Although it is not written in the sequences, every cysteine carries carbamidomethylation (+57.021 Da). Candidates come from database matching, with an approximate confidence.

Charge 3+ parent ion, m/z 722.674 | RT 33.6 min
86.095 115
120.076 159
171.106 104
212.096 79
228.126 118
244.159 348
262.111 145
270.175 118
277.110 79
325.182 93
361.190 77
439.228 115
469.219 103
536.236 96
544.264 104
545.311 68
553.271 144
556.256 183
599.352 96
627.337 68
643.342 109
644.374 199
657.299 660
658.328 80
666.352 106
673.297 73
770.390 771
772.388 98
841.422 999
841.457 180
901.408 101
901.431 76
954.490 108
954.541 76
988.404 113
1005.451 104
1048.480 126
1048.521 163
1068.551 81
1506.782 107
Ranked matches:
1. WSDLGNFNALFEEVANDPK | 90%
Chemical formula: C98H140N24O32 | Calculated monoisotopic mass: 2165.0065 Da | Intensity explained: 14% | Backbone bonds with an ion: 7 of 18 | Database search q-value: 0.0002 | Residues whose order the peaks leave open: W1-N6, F7-A9, A15-K19
Assignments:
86.095 115 L/I immonium
120.076 159 unknown
171.106 104 unknown
212.096 79 unknown
228.126 118 unknown
244.159 348 unknown
262.111 145 unknown
270.175 118 unknown
277.110 79 unknown
325.182 93 unknown
361.190 77 unknown
439.228 115 unknown
469.219 103 unknown
536.236 96 unknown
544.264 104 y5
545.311 68 unknown
553.271 144 unknown
556.256 183 unknown
599.352 96 unknown
627.337 68 unknown
643.342 109 y6
644.374 199 unknown
657.299 660 unknown
658.328 80 unknown
666.352 106 unknown
673.297 73 b6
770.390 771 unknown
772.388 98 y7
841.422 999 unknown
841.457 180 unknown
901.408 101 unknown
901.431 76 y8
954.490 108 unknown
954.541 76 unknown
988.404 113 b9-NH3
1005.451 104 b9
1048.480 126 y9
1048.521 163 unknown
1068.551 81 unknown
1506.782 107 unknown

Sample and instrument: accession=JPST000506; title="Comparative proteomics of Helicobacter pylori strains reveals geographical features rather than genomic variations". Digestion: trypsin.